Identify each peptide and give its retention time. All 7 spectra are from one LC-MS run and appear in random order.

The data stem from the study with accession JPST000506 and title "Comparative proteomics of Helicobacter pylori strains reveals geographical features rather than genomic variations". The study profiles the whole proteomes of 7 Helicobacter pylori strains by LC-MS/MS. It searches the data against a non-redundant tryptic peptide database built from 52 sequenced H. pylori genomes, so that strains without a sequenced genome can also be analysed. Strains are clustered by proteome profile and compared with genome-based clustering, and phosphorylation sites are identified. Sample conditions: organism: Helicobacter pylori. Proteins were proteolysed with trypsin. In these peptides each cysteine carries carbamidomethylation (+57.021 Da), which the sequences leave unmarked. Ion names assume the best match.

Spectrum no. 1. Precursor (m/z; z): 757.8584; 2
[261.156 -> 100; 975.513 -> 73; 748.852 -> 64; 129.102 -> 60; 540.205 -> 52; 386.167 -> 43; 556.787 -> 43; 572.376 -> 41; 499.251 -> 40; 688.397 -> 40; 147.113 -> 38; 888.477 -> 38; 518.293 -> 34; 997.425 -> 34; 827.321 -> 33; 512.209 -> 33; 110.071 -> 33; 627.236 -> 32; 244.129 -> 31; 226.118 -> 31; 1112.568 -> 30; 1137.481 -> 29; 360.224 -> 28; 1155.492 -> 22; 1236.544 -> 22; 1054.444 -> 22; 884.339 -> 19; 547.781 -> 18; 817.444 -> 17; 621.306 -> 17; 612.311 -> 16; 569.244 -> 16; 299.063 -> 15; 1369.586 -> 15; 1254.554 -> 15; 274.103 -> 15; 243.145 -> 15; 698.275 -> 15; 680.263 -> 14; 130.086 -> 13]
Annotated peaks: 147.113 = y1 | 261.156 = y2 | 360.224 = y3 | 518.293 = y5 | 688.397 = y7 | 817.444 = y8 | 888.477 = y9 | 975.513 = y10 | 1112.568 = y11 | 556.787 = y11 2+ | 621.306 = y12 2+ | 274.103 = b3 | 540.205 = b5 | 627.236 = b6 | 698.275 = b7 | 827.321 = b8 | 884.339 = b9 | 997.425 = b10 | 1054.444 = b11 | 1155.492 = b12 | 1254.554 = b13 | 129.102 = y1-H2O | 130.086 = y1-NH3 | 243.145 = y2-H2O | 244.129 = y2-NH3 | 547.781 = y11-H2O 2+ | 680.263 = b7-H2O | 1137.481 = b12-H2O | 569.244 = b12-H2O 2+ | 1236.544 = b13-H2O | 512.209 = a5 | 748.852 = precursor-H2O 2+ | 110.071 = imm H
Shortlist: {"SGEEHSAEGLGTVNK": 0.99}
Recorded at 110.1 min

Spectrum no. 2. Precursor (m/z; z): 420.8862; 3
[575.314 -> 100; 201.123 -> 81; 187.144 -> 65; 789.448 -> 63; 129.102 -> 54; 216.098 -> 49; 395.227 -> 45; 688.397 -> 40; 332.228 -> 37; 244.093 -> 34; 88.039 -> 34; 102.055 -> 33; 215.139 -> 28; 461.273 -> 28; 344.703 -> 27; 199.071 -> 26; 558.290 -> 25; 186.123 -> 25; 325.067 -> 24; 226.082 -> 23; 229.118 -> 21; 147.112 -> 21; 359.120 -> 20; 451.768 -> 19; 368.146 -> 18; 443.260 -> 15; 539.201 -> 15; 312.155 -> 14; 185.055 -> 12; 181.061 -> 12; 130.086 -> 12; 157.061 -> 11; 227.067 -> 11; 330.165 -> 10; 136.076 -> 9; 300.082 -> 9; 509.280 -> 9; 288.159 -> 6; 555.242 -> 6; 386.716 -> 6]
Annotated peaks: 147.112 = y1 | 332.228 = y3 | 461.273 = y4 | 575.314 = y5 | 288.159 = y5 2+ | 688.397 = y6 | 344.703 = y6 2+ | 789.448 = y7 | 395.227 = y7 2+ | 451.768 = y8 2+ | 509.280 = y9 2+ | 244.093 = b2 | 359.120 = b3 | 129.102 = y1-H2O | 130.086 = y1-NH3 | 443.260 = y4-H2O | 558.290 = y5-NH3 | 386.716 = y7-NH3 2+ | 226.082 = b2-H2O | 227.067 = b2-NH3 | 555.242 = b5-H2O | 216.098 = a2 | 186.123 = internal GK | 187.144 = internal IT-CO | 201.123 = internal DI-CO | 215.139 = internal IT | 229.118 = internal DI | 312.155 = internal DIT-H2O | 330.165 = internal DIT | 88.039 = imm D | 102.055 = imm E
Shortlist: {"NEDITINEGKK": 0.99}
Recorded at 111.8 min

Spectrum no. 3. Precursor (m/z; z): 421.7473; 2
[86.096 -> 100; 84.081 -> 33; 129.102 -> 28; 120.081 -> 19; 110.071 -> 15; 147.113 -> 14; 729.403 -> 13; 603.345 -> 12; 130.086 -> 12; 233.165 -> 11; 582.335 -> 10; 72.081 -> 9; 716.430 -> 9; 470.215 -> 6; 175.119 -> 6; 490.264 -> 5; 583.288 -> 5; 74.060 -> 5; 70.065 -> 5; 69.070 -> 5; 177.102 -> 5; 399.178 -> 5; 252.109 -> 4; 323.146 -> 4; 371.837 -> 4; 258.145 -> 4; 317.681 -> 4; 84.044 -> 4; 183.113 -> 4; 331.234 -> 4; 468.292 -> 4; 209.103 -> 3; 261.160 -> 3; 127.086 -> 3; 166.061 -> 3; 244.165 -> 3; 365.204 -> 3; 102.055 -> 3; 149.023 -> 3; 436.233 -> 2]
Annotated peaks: 147.113 = y1 | 331.234 = y3 | 468.292 = y4 | 582.335 = y5 | 729.403 = y6 | 365.204 = y6 2+ | 261.160 = b2 | 129.102 = y1-H2O | 130.086 = y1-NH3 | 233.165 = a2 | 209.103 = internal HA | 252.109 = internal NH | 323.146 = internal NHA | 399.178 = internal FNH | 436.233 = internal NHAL | 470.215 = internal FNHA | 84.081 = imm K-NH3 | 86.096 = imm L/I | 110.071 = imm H | 120.081 = imm F
Shortlist: {"IFNHALK": 0.99}
Recorded at 115.7 min

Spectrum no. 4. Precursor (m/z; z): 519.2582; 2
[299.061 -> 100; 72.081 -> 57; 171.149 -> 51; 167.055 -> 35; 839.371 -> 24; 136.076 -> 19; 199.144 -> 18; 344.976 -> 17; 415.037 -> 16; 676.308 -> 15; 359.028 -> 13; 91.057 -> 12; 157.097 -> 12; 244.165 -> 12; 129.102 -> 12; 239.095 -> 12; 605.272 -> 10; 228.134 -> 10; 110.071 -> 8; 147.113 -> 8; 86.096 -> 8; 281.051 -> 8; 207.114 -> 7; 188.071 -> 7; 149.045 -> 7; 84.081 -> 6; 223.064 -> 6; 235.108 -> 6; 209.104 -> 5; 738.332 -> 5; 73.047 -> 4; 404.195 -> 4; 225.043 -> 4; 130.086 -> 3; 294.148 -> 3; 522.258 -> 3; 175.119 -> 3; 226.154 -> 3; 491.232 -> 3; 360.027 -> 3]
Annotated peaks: 147.113 = y1 | 244.165 = y2 | 404.195 = y3 | 491.232 = y4 | 605.272 = y5 | 676.308 = y6 | 839.371 = y7 | 199.144 = b2 | 129.102 = y1-H2O | 130.086 = y1-NH3 | 226.154 = y2-H2O | 171.149 = a2 | 72.081 = imm V | 84.081 = imm K-NH3 | 136.076 = imm Y
Shortlist: {"VVYANSCPK": 0.99}
Recorded at 93.7 min

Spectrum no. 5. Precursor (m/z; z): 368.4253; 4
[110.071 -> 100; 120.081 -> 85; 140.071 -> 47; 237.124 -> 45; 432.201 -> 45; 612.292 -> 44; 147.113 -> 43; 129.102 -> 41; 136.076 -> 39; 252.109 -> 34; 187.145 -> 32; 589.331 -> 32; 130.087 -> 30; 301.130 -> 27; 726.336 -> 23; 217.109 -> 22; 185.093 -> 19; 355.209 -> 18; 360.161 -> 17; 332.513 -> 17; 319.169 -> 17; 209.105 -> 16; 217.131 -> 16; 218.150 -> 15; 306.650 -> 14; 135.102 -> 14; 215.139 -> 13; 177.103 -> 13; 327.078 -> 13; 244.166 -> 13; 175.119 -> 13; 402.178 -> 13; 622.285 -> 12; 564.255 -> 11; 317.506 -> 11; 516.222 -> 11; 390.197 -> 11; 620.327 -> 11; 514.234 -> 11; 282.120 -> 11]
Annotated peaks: 147.113 = y1 | 218.150 = y2 | 355.209 = y3 | 612.292 = y5 | 306.650 = y5 2+ | 726.336 = y6 | 432.201 = y7 2+ | 564.255 = y9 2+ | 129.102 = y1-H2O | 130.087 = y1-NH3 | 402.178 = internal TYH | 516.222 = internal TYHN | 110.071 = imm H | 136.076 = imm Y
Shortlist: {"ETITYHNPCHAK": 0.99}
Recorded at 103.4 min

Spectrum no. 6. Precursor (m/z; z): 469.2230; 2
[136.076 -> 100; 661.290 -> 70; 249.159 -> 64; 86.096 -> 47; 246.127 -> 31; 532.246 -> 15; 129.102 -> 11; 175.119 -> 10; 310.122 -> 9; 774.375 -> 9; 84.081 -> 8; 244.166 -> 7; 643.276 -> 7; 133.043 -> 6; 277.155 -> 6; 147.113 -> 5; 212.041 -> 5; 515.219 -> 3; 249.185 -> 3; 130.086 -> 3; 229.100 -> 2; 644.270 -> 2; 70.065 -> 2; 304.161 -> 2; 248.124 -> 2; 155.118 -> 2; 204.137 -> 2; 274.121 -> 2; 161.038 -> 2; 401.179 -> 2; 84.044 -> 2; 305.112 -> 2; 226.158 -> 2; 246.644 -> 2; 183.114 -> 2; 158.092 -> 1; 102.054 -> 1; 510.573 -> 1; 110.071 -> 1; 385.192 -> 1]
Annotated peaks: 175.119 = y1 | 304.161 = y2 | 532.246 = y4 | 661.290 = y5 | 774.375 = y6 | 277.155 = b2 | 158.092 = y1-NH3 | 401.179 = y3-NH3 | 515.219 = y4-NH3 | 643.276 = y5-H2O | 249.159 = a2 | 84.044 = imm E-H2O | 86.096 = imm L/I | 102.054 = imm E | 136.076 = imm Y
Shortlist: {"YIENNER": 0.99}
Recorded at 73.7 min

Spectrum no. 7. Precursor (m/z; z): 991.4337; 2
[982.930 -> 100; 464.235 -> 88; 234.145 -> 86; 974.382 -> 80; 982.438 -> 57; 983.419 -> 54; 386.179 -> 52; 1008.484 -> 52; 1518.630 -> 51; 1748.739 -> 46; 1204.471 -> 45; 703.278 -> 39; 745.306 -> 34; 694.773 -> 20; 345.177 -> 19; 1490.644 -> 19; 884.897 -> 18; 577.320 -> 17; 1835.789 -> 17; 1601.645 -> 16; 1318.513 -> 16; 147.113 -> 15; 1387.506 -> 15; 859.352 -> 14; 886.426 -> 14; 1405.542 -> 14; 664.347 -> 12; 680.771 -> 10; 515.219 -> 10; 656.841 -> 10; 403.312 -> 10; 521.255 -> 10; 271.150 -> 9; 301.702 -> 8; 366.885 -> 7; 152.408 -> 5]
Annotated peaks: 147.113 = y1 | 234.145 = y2 | 464.235 = y4 | 271.150 = b2 | 386.179 = b3 | 515.219 = b4 | 745.306 = b6 | 859.352 = b7 | 1518.630 = b13 | 1748.739 = b15 | 345.177 = y3-H2O | 1601.645 = b14-H2O | 1490.644 = a13 | 982.438 = precursor-H2O 2+ | 982.930 = precursor-NH3 2+
Shortlist: {"RNDETENETENSVTESK": 0.99}
Recorded at 119.5 min